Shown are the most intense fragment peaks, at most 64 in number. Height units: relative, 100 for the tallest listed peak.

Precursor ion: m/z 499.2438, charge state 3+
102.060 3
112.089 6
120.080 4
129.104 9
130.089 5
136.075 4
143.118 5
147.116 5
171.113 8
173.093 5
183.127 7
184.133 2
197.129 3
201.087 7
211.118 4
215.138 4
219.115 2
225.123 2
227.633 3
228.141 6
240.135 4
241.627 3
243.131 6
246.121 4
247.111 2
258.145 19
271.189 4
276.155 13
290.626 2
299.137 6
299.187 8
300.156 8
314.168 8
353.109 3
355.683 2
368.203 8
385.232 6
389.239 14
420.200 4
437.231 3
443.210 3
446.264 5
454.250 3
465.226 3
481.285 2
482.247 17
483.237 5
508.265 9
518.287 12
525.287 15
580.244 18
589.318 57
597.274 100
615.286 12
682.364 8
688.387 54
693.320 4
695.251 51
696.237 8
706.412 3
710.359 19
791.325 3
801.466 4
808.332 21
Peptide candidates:
* RAAS[Phospho]NDLVAELEK, 0.99
PTMs: phosphorylation on S4 | Elemental formula: C59H103N18O25P | Calculated monoisotopic mass: 1494.7079 Da | Matched intensity: 70% | Order taken from the database: R1-A2, S4-D6
Peak annotations: y1 (147.116); y2 (276.155); y3 (389.239); y4 (518.287); y5 (589.318); y6 (688.387); y7 (801.466); b2 (228.141); b3 (299.187); b6 (695.251); b7 (808.332); y2-H2O (258.145); b2-NH3 (211.118); b4-H3PO4 (368.203); b5-H3PO4 (482.247); b5-H3PO4^2 (241.627); b6-H3PO4 (597.274); b6-H3PO4^2 (299.137); b7-H3PO4 (710.359); b7-H3PO4^2 (355.683); a3 (271.189); int VA-CO (143.118); int VA (171.113); int AE-CO (173.093); int AE (201.087); int VAE (300.156)

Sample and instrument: Recorded for this sample: organism: Physcomitrella patens. Proteolysis: trypsin. Mass spectrometer used: TripleTOF 5600.